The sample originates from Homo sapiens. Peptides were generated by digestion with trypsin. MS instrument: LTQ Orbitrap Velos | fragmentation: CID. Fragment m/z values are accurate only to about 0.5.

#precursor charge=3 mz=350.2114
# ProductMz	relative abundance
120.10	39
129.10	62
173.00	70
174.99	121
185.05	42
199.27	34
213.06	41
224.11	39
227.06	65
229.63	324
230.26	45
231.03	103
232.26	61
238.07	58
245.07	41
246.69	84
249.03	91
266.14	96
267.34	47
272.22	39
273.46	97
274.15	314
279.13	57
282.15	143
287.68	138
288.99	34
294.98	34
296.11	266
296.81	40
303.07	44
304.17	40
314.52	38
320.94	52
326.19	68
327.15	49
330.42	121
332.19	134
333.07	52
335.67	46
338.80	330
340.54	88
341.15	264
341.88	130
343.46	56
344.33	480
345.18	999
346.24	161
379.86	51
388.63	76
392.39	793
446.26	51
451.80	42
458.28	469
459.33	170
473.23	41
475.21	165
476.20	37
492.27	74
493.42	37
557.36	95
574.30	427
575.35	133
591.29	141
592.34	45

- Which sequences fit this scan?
  KHPEVLAVR
Match probability: 99%

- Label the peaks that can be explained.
  174.99 y1; 229.63 y4^2; 246.69 b4^2; 266.14 b2; 274.15 y2; 279.13 y5^2; 296.11 b5^2; 345.18 y3; 392.39 y7^2; 458.28 y4; 459.33 y4 M+1; 475.21 b4-NH3; 476.20 b4-NH3 M+1; 492.27 b4; 557.36 y5; 591.29 b5; 592.34 b5 M+1

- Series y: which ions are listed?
  y1, y2, y3, y4, y5 and y7.